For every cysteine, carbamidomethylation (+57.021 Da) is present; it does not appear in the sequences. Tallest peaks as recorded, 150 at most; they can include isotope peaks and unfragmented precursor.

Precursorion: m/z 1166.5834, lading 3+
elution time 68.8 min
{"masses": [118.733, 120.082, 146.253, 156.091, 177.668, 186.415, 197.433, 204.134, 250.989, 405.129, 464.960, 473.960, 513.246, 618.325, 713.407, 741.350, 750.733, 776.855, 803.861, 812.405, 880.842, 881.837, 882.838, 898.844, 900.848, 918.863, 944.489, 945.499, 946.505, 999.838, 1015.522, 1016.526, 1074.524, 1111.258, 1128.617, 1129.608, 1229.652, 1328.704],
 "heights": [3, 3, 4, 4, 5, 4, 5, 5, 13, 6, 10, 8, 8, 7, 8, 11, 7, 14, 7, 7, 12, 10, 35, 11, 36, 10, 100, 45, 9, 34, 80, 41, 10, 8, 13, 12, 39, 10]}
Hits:
#1 FTGAGILAMANAGPDTNGSQFFVTLAPTQWLDGK selected as M+1 (0.55)
Annotated peaks: 944.489 y8, 1015.522 y9, 945.499 y8 13C, 1016.526 y9 13C, 1229.652 y11, 946.505 y8 13C2, 513.246 internal PTQW, 618.325 y5, 204.134 y2, 120.082 F immonium

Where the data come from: The specimen is from Homo sapiens. The enzyme used for digestion was trypsin. Fragmented by HCD.